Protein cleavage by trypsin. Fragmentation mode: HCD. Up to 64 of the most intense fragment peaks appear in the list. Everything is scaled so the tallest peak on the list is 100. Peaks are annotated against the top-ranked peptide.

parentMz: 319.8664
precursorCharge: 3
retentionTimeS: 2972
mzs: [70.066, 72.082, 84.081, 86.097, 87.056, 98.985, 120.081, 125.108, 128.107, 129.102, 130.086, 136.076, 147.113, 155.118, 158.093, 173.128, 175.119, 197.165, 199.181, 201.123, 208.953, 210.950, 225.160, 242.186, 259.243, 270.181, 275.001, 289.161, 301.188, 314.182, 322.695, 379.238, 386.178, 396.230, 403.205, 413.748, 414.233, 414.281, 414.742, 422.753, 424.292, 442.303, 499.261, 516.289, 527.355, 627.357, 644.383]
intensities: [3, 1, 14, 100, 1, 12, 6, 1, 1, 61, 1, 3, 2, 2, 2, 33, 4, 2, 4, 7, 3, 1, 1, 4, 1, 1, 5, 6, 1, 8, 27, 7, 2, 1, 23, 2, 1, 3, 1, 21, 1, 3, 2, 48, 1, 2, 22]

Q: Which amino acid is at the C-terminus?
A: R, arginine.

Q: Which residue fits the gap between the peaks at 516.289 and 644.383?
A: The separation is 128.094, consistent with lysine (K) at residue mass 128.095.

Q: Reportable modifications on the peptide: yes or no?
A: Negative.

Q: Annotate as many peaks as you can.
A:
* 175.119 = y1 +R
* 289.161 = y3 +GG
* 403.205 = y4 +N
* 516.289 = y5 +L
* 644.383 = y6 +K
* 322.695 = y6^2+
* 379.238 = y7^2+ +L
* 422.753 = y8^2+ +S
* 201.123 = b2 +LS
* 442.303 = b4 +LK
* 158.093 = y1-17
* 386.178 = y4-17
* 499.261 = y5-17
* 627.357 = y6-17
* 314.182 = y6-17^2+
* 413.748 = y8-18^2+
* 424.292 = b4-18
* 173.128 = a2
* 242.186 = internal LK
* 84.081 = imm K-17
* 86.097 = imm L/I
* 87.056 = imm N

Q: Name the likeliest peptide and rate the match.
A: LSLKLNGGR (firm)